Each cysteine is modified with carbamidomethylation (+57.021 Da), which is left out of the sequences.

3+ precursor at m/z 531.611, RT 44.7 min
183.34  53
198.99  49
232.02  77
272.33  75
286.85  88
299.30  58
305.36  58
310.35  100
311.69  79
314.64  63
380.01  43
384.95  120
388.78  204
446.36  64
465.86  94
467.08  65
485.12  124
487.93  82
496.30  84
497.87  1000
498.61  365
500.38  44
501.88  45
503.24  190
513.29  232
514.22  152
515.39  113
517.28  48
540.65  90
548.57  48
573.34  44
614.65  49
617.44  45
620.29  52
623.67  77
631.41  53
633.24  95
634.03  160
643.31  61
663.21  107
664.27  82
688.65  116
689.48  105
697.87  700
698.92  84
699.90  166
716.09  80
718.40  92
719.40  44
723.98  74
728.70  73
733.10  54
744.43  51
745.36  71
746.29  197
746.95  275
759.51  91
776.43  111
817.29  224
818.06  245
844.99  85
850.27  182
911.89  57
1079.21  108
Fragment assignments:
- b2, 198.99
- y6²⁺, 388.78
- b8²⁺ or y11³⁺, 465.86
- y12³⁺, 497.87
- y9²⁺, 540.65
- y10²⁺ or a5, 633.24
- b5-H2O, 643.31
- y5, 663.21
- y11²⁺, 697.87
- b6, 718.40
- b6+i, 719.40
- b12²⁺, 723.98
- y12²⁺, 746.29
- y6, 776.43
- b7, 817.29
Candidate: TPEWFGVIDSWKK
Estimated probability: 99%
Modified residues: none
Elemental formula: C77H109N17O20
Calculated mass: 1591.8035 Da
Share of listed intensity explained: 39%
Bond coverage: 7 of 12
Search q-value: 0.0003

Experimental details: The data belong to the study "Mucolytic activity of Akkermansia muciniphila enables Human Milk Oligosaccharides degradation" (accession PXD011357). Sample: Akkermansia muciniphila ATCC BAA-835. Sample conditions: strain: Muc T (ATCC BAA-835); material: cells; genotype: wild type; medium: basal medium with 0.5% purified mucin; time: 15 h. Protein digestion was performed with trypsin. Mass spectrometer: LTQ Orbitrap. Fragmentation method: CID. Fragments were measured at unit resolution, so match them within 0.5 m/z.